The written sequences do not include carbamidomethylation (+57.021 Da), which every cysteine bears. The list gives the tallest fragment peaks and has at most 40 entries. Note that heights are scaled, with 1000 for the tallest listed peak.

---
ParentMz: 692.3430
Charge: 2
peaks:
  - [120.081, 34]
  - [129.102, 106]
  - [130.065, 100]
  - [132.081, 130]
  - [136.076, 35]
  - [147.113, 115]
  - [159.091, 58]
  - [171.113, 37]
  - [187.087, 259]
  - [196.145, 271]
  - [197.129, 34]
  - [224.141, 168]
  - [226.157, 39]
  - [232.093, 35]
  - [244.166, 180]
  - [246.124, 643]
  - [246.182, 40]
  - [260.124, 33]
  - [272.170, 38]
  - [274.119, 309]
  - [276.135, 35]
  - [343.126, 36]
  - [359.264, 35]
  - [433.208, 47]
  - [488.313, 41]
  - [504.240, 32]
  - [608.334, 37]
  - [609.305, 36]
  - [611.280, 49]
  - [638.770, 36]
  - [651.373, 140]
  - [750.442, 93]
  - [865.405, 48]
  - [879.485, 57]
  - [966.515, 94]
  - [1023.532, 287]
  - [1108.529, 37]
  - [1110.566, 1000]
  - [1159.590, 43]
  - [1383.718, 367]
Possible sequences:
1. SWSGSEVYELVK [confident, 99%]
Molecular formula: C63H94N14O21
Calculated mass: 1382.6718 Da
Error: -0.3 ppm
Explained intensity: 59%
Cleavages seen: 10 of 11
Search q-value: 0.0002
Protein: Sulfhydryl oxidase (LOC113493962, A0A7E5VHU5)
Location: 369-380
Taxon: Trichoplusia ni
Observed mass: 1382.671 Da
Fragment matches:
m/z 147.113: y1
m/z 246.182: y2
m/z 359.264: y3
m/z 488.313: y4
m/z 651.373: y5
m/z 750.442: y6
m/z 879.485: y7
m/z 966.515: y8
m/z 1023.532: y9
m/z 1110.566: y10
m/z 274.119: b2
m/z 129.102: y1-H2O
m/z 246.124: a2
m/z 232.093: internal SGS
m/z 136.076: Y immonium
m/z 159.091: W immonium

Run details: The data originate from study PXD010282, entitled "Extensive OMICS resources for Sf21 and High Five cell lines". Species listed for the study: Spodoptera frugiperda and Trichoplusia ni. Sample conditions: strain: High Five; material: cells; extract: tryptic peptides, high pH reversed-phase prefractionated; method: MaxQuant Andromeda peak list, HCD FTMS. Digestion enzyme: trypsin. Charge deconvolution was applied to those fragments whose charge was readable.